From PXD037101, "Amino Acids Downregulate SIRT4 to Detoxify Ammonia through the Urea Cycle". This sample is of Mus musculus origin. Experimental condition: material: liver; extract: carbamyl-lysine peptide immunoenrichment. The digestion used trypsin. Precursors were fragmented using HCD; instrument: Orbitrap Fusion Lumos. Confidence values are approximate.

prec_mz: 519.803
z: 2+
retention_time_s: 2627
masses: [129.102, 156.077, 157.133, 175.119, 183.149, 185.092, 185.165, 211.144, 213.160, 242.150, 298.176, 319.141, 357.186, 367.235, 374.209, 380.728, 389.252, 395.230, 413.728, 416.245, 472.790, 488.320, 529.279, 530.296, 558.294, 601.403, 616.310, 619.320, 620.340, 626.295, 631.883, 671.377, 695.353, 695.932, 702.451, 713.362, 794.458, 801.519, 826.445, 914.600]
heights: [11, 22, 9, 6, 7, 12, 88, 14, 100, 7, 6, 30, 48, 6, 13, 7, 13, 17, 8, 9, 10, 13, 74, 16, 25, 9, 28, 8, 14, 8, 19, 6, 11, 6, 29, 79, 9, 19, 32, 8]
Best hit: LVLPSPLYH (near certain)
Elemental formula: C51H79N11O12
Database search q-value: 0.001
Taxon: Mus musculus
Specificity: one end was not made by the enzyme
Labelled peaks: 156.08 y1, 183.15 int(LP-CO), 185.09 int(PS), 185.17 a2, 211.14 int(LP), 213.16 b2, 298.18 int(LPS), 319.14 y2, 357.19 y6++, 374.21 int(PLY), 395.23 int(LPSP), 413.73 y7++, 529.28 y4, 558.29 int(PSPLY), 616.31 y5, 695.35 y6-H2O, 702.45 b7-H2O, 713.36 y6, 826.45 y7